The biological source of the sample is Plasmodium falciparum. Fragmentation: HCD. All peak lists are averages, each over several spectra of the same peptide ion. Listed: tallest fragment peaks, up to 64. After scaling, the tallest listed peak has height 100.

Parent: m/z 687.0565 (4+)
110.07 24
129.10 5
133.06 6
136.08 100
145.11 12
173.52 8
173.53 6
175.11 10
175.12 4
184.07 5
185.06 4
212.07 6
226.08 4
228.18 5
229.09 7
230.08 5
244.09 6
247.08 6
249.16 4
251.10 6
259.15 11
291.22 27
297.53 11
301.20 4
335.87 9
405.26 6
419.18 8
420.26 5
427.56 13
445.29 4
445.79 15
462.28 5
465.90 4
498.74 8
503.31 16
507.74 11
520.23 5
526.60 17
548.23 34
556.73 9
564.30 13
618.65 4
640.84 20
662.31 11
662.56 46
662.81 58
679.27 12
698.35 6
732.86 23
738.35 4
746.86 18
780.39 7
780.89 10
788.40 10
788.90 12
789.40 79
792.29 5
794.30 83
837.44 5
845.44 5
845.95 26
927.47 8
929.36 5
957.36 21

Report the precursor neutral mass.
First m/z − 1.00728, then × 4: 2744.197 Da.

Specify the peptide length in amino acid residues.
Number of residues: 18.

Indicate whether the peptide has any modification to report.
Yes, specifically an iTRAQ 4-plex tag on the N-terminus, carbamidomethylation on C2, phosphorylation on S9, carbamidomethylation on C11, an iTRAQ 4-plex tag on K15 and an iTRAQ 4-plex tag on K18.

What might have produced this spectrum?
1. (+144.10)-NC(+57.02)EMDYLLS(+79.97)DC(+57.02)DDRK(+144.10)GNK(+144.10) (99%)

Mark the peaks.
136.08 -> immonium Y, 145.11 -> cleaved tag, 247.08 -> int. MD, 259.15 -> b1, 291.22 -> y1, 297.53 -> y5^3+, 335.87 -> y6^3+, 405.26 -> y2, 419.18 -> b2, 427.56 -> y8^3+, 445.79 -> y5^2+, 462.28 -> y3, 465.90 -> y9^3+, 503.31 -> y6^2+, 520.23 -> a3, 548.23 -> b3, 640.84 -> y8^2+, 662.56 -> parent-H3PO4^4+, 662.81 -> parent-H3PO4^4+ isotope, 679.27 -> b4, 698.35 -> y9^2+, 732.86 -> y10-H3PO4^2+, 789.40 -> y11-H3PO4^2+, 794.30 -> b5, 845.95 -> y12-H3PO4^2+, 927.47 -> y13-H3PO4^2+, 929.36 -> a6, 957.36 -> b6

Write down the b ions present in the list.
b1, b2, b3, b4, b5 and b6.

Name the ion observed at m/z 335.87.
Assignment for m/z 335.87: y6^3+, i.e. the last 6 residues (DRKGNK), charge 3+.

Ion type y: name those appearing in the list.
y1, y2, y3, y5, y6, y8 and y9.